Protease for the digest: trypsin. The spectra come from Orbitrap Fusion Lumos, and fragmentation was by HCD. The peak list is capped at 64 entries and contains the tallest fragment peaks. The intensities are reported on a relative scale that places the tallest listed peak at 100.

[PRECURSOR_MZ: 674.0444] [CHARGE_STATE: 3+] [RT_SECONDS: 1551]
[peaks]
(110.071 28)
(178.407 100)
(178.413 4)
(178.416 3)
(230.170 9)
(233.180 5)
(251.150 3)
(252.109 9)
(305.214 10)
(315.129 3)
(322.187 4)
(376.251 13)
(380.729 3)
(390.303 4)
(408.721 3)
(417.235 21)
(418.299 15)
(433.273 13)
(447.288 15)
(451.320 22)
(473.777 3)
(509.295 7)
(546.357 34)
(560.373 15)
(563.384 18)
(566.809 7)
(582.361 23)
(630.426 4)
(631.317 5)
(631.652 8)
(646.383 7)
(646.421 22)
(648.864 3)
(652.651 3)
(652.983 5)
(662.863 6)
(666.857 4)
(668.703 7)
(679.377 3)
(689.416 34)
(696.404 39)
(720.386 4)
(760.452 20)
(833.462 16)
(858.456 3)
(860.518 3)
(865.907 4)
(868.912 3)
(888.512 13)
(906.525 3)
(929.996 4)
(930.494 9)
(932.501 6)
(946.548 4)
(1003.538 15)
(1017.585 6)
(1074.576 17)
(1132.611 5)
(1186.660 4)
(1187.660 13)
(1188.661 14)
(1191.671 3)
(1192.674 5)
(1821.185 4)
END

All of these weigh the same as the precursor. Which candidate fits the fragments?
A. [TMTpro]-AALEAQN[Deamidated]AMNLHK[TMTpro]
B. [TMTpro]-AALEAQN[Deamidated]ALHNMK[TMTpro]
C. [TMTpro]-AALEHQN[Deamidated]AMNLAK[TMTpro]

Candidate B: [TMTpro]-AALEAQN[Deamidated]ALHNMK[TMTpro].

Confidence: 99%
Ions assigned:
m/z 110.071: immonium H
m/z 251.150: int(LH)
m/z 252.109: int(HN)
m/z 305.214: intact tag
m/z 315.129: int(AQN[Deamidated])
m/z 322.187: int(ALH)
m/z 376.251: b1
m/z 408.721: y4-NH3^2
m/z 417.235: y4^2
m/z 447.288: b2
m/z 451.320: y1
m/z 473.777: y5^2
m/z 509.295: y6^2
m/z 560.373: b3
m/z 566.809: y7^2
m/z 582.361: y2
m/z 662.863: b10^2
m/z 679.377: y3-NH3
m/z 689.416: b4
m/z 696.404: y3
m/z 760.452: b5
m/z 833.462: y4
m/z 860.518: a6
m/z 888.512: b6
m/z 946.548: y5
m/z 1003.538: b7
m/z 1017.585: y6
m/z 1074.576: b8
m/z 1132.611: y7
m/z 1187.660: b9
m/z 1188.661: b9 iso1